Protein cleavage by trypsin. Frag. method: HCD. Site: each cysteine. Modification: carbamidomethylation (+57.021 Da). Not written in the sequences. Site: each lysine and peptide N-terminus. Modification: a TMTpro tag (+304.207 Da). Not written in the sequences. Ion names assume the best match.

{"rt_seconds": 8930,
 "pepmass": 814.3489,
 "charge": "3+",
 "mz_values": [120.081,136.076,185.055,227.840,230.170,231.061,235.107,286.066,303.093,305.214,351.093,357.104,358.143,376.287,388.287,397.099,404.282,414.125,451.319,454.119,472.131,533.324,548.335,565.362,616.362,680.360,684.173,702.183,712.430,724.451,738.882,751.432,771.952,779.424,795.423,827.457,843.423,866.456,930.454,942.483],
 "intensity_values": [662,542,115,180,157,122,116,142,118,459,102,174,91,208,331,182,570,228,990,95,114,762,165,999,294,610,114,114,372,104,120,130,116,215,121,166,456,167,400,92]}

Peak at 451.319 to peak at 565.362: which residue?
Here the gap is 114.043, a match for asparagine (N) with its residue mass of 114.043.

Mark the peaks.
451.32 y1 +K | 565.36 y2 +N | 712.43 y3 +F | 827.46 y4 +D | 942.48 y5 +D | 404.28 b1 +V | 533.32 b2 +E | 680.36 b3 +M(ox) | 843.42 b4 +Y | 930.45 b5 +S | 548.34 y2-NH3 | 616.36 b3-CH4SO | 779.42 b4-CH4SO | 866.46 b5-CH4SO | 376.29 a1 | 231.06 internal DD | 120.08 imm. F | 136.08 imm. Y | 305.21 intact tag

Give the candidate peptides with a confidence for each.
VEM(ox)YSGS(ph)DDDDDFNK
Match confidence: good
Lower-ranked matches: none

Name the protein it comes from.
Eukaryotic translation initiation factor 5B (EIF5B, O60841), residues 131 to 145.

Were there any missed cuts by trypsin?
It has none.

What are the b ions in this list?
b1, b2, b3, b4 and b5.

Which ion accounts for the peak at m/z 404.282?
The m/z 404.282 peak is b1, meaning the first residue (V), charge 1+.